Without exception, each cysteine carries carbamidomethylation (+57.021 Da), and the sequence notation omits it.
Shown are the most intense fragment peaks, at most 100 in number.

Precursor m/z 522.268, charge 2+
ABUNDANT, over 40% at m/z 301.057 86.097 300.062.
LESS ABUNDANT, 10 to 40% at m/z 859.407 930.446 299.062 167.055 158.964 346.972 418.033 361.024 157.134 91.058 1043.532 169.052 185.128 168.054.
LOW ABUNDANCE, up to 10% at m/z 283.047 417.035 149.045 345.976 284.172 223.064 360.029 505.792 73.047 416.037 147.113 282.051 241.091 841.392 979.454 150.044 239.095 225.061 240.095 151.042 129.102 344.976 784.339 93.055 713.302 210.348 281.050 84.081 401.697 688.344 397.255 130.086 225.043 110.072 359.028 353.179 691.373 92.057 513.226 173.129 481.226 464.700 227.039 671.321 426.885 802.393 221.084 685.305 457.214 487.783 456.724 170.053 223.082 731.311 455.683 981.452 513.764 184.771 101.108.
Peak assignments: y1 (147.113), y2 (284.172), y3 (397.255), y5 (688.344), y6 (802.393), y6^2+ (401.697), y7 (859.407), y8 (930.446), b2 (185.128), y1-H2O (129.102), y1-NH3 (130.086), y5-NH3 (671.321), y8-NH3^2+ (457.214), a2 (157.134), precursor (1043.532), K-NH3 immonium (84.081), L/I immonium (86.097), K immonium (101.108), H immonium (110.072)
ID: IAGNQM[Dioxidation]LHK, 90%
Modifications: dioxidation on M6; Share of listed intensity explained: 29%; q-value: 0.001; Protein match: ABC efflux transporter, FtsX-domain permease protein (NVIE_028560, A0A060HPR4); Residues: 223-231; Residues whose order the peaks leave open: Q5-M6

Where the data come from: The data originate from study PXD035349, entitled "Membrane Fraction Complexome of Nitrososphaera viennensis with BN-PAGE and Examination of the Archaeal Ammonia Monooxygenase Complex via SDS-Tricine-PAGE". The origin of the sample is Nitrososphaera viennensis EN76. Recorded for this sample: strain: EN76; material: membrane fraction; medium: freshwater medium with ammonium chloride and pyruvate; setting: continuous bioreactor culture; extract: n-dodecyl-beta-D-maltoside solubilised membrane proteins, gel bands. Protein digestion was performed with trypsin. For these measurements the instrument was Q Exactive HF. The software merged each recognised isotope cluster into one peak at charge 1.